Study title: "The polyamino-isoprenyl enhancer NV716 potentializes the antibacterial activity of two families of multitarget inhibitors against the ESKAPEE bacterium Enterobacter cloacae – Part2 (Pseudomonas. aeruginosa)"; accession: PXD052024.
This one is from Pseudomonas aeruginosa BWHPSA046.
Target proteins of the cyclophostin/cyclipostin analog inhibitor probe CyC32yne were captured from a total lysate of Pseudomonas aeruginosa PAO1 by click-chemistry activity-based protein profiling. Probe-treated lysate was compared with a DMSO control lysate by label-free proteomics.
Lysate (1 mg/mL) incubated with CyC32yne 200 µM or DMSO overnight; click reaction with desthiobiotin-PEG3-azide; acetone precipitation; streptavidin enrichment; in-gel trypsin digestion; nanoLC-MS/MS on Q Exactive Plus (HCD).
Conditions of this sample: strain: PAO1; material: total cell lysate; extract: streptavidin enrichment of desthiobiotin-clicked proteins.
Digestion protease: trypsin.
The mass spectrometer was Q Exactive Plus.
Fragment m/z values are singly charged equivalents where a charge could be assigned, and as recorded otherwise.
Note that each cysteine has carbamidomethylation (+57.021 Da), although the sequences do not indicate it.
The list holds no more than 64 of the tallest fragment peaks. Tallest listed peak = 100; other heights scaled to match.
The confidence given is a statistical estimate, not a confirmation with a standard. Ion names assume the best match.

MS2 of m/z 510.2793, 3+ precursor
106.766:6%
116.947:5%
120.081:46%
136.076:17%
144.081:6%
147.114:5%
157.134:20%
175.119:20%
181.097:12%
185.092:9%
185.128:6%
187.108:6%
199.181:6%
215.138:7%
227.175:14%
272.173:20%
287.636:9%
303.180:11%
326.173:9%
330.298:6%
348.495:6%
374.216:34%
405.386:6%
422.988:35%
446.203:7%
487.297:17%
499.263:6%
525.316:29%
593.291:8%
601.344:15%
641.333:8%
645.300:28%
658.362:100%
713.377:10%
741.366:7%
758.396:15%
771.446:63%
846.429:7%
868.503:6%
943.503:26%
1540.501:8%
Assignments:
y1 +R 175.12
y2 +Q 303.18
y3 +A 374.22
y4 +L 487.30
y5 +N 601.34
y6 +G 658.36
y7 +L 771.45
b4 446.20
b6 +QA 645.30
b7 +L 758.40
y6-NH3 641.33
b7-NH3 741.37
AL-CO internal 157.13
AL internal 185.13
LL-CO internal 199.18
LL internal 227.18
Peptide call: NALM(ox)QALLGNLAQR
Match confidence: 99%
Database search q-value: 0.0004 | Residues whose order the peaks leave open: N1-M4, Q5-A6